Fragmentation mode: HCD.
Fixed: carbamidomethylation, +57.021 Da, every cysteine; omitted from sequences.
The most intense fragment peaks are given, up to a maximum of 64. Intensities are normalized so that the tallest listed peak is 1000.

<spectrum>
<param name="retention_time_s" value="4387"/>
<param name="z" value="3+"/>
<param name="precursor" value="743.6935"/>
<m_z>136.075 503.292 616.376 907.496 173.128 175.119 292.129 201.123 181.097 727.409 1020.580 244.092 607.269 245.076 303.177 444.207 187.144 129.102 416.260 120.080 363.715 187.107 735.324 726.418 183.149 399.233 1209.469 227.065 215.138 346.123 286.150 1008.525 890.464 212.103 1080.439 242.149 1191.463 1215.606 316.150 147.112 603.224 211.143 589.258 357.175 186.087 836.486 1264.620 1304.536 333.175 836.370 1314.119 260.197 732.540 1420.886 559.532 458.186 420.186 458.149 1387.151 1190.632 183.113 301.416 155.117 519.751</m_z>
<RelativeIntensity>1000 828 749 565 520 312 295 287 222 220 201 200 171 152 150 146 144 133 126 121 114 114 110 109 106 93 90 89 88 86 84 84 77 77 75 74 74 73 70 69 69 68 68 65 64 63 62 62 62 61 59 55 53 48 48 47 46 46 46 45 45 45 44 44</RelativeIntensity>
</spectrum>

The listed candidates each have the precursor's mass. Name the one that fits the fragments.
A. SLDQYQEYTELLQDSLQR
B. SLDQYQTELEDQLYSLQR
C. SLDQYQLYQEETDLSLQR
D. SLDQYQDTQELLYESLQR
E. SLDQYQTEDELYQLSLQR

Option E: SLDQYQTEDELYQLSLQR. Ion matches (b and y): 9 for A, 11 for B, 10 for C, 9 for D and 14 for E.

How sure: 0.99
Fragment annotation:
m/z 136.075: immonium Y
m/z 173.128: a2
m/z 175.119: y1
m/z 183.113: b2-H2O
m/z 201.123: b2
m/z 227.065: internal ED-H2O
m/z 242.149: internal QL
m/z 244.092: internal DQ
m/z 245.076: internal ED
m/z 286.150: y2-NH3
m/z 292.129: internal QY
m/z 303.177: y2
m/z 316.150: b3
m/z 346.123: internal TED
m/z 357.175: internal LDQ
m/z 363.715: y6-H2O²⁺
m/z 399.233: y3-NH3
m/z 416.260: y3
m/z 420.186: internal QYQ
m/z 444.207: b4
m/z 503.292: y4
m/z 589.258: b5-H2O
m/z 607.269: b5
m/z 616.376: y5
m/z 726.418: y6-H2O
m/z 727.409: y6-NH3
m/z 735.324: b6
m/z 836.370: b7
m/z 890.464: y7-NH3
m/z 907.496: y7
m/z 1020.580: y8
m/z 1080.439: b9